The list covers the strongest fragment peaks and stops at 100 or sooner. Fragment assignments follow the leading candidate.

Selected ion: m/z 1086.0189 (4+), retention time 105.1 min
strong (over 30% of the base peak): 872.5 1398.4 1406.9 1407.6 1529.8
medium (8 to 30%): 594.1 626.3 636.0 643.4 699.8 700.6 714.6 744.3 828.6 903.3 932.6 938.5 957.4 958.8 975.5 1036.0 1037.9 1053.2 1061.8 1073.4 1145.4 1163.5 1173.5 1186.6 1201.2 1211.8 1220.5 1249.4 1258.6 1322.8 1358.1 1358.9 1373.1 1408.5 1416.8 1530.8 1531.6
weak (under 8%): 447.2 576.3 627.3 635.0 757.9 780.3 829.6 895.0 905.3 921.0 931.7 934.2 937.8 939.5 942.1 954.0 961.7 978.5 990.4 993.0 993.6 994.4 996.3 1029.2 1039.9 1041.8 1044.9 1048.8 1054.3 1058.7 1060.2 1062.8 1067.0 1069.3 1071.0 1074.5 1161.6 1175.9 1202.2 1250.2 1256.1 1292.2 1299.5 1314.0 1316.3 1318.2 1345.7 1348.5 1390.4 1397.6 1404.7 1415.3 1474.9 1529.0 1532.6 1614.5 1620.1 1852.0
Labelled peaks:
1406.9 y21²⁺
1529.8 b12
1407.6 y8
1530.8 b12 isotope
626.3 b4-NH3
1201.2 y17²⁺
938.5 y21³⁺
1408.5 y8 isotope
1358.1 y20²⁺ or y21-H3PO4²⁺
1416.8 b11
1061.8 parent-H3PO4⁴⁺
1186.6 b9
643.4 b4
957.4 b7
714.6 b5
1322.8 y19²⁺
627.3 b4-NH3 isotope
576.3 y3
Best candidate: (+229.16)-QADVADQQTTELPAENGETENQS(+79.97)PASEEEK(+229.16)EAK(+229.16) - 75%; or (+229.16)-QADVADQQTTELPAENGETENQSPAS(+79.97)EEEK(+229.16)EAK(+229.16) - 15%; or (+229.16)-QADVADQQTTELPAENGET(+79.97)ENQSPASEEEK(+229.16)EAK(+229.16) - 5%
From protein: Non-histone chromosomal protein HMG-14 (Hmgn1, P18608)
Residues: 62-94
Taxon: Mus musculus
Measured neutral mass: 4340.046 Da

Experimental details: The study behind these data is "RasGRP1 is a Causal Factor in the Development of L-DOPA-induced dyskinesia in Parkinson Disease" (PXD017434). Sample species: Mus musculus. Digested with trypsin. Fragment spectra were generated by CID and measured on Orbitrap Fusion. Expect fragment mass errors of up to 0.5 m/z.